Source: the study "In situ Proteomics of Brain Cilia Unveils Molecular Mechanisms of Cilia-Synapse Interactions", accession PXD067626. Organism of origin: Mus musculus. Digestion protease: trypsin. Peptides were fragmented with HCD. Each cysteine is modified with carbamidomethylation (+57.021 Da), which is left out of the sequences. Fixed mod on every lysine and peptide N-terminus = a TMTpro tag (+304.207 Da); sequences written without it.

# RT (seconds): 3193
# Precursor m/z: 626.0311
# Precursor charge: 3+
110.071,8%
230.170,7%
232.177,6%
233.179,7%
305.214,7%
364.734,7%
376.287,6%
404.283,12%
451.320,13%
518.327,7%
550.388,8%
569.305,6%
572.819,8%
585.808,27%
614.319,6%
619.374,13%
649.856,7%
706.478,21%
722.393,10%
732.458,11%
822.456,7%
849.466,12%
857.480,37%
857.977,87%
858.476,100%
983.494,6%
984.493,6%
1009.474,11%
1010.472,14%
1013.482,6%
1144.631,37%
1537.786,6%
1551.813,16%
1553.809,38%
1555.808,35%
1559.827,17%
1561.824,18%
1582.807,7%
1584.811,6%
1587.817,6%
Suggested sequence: VNTIPGFDGVVK, carrying a sodium ion in place of a proton (+21.982 Da) at an undetermined site
P(correct): 90%
Source protein: Propionyl-CoA carboxylase alpha chain, mitochondrial (Pcca, Q91ZA3) | Residues: 185-196 | Neutral mass: 1875.071 Da
Assignments: 305.214 -> whole tag, 376.287 -> a1, 404.283 -> b1, 451.320 -> y1, 518.327 -> b2, 550.388 -> y2, 572.819 -> y8++, 619.374 -> b3, 706.478 -> y4, 732.458 -> b4, 1144.631 -> y8